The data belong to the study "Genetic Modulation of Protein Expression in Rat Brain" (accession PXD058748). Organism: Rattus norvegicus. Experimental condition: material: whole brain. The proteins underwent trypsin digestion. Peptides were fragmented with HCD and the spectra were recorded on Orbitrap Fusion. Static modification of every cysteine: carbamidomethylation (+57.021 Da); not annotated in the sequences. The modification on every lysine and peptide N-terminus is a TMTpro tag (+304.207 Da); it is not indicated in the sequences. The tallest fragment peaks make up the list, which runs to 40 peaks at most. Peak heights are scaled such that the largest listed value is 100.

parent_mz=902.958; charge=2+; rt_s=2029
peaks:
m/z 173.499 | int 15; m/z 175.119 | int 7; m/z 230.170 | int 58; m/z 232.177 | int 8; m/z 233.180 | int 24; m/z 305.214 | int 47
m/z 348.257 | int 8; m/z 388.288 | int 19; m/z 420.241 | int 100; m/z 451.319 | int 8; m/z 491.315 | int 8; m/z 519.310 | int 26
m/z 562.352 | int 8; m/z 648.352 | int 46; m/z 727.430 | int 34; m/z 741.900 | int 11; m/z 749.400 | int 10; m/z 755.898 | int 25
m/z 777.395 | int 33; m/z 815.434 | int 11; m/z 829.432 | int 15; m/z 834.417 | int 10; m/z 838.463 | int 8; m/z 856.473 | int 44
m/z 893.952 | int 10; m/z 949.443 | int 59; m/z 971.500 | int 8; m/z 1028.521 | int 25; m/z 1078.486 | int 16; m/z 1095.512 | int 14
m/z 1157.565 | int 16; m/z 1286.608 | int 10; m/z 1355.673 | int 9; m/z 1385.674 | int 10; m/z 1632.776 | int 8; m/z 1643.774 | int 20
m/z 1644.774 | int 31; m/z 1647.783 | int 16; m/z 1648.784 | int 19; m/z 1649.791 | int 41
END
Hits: {"DVEEGDEKFE": 0.99}
Modified residues: only the fixed ones; Elemental formula: C66[13C]14H123N13[15N]4O29; Calculated monoisotopic mass: 1803.9024 Da; Backbone bonds with an ion: 9 of 9; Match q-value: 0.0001; From protein: Ribosome maturation protein SBDS (Sbds, Q5RK30); Precursor neutral mass: 1803.901 Da
Identified fragments:
727.430 → y3
856.473 → y4
971.500 → y5
1028.521 → y6
1157.565 → y7
1286.608 → y8
1385.674 → y9
420.241 → b1
519.310 → b2
648.352 → b3
777.395 → b4
834.417 → b5
949.443 → b6
1078.486 → b7
755.898 → b8++
829.432 → b9++
838.463 → y4-H2O
491.315 → a2
749.400 → a4
893.952 → precursor-H2O++
562.352 → EK internal
305.214 → cleaved tag